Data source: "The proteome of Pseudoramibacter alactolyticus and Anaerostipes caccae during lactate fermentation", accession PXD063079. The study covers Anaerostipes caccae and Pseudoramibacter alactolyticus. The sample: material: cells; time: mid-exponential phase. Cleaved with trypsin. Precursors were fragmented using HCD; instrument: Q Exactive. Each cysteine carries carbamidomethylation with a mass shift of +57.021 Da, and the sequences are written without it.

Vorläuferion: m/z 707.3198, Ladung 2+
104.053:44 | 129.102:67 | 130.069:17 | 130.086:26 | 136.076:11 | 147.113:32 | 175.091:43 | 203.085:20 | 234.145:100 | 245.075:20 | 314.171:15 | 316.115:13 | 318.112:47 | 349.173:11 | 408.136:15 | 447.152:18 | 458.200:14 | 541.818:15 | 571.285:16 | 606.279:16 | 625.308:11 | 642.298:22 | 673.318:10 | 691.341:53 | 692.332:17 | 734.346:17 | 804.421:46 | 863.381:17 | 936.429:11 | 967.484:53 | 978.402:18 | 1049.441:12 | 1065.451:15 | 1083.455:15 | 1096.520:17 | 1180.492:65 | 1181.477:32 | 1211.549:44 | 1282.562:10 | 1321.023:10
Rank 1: MADEYLGREN(deam)SK [99%]
PTMs: deamidation on N10
Monoisotopic mass: 1412.6242 Da
Precursor error: +0.6 ppm
Share of listed intensity explained: 76%
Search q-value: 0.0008
Protein's organism: Anaerostipes caccae
Observed mass: 1412.625 Da
Peak assignments: imm(M) = 104.053, y1-H2O = 129.102, y1-NH3 = 130.086, imm(Y) = 136.076, y1 = 147.113, a2 = 175.091, b2 = 203.085, y2 = 234.145, int DE = 245.075, int ADE = 316.115, b3 = 318.112, y3 = 349.173, b4 = 447.152, int GREN(deam) = 458.200, y10 2+ = 606.279, y6-H2O = 673.318, y6 = 691.341, y7 = 804.421, b8 = 936.429, y8 = 967.484, b9 = 1065.451, y9 = 1096.520, b10 = 1180.492, y10 = 1211.549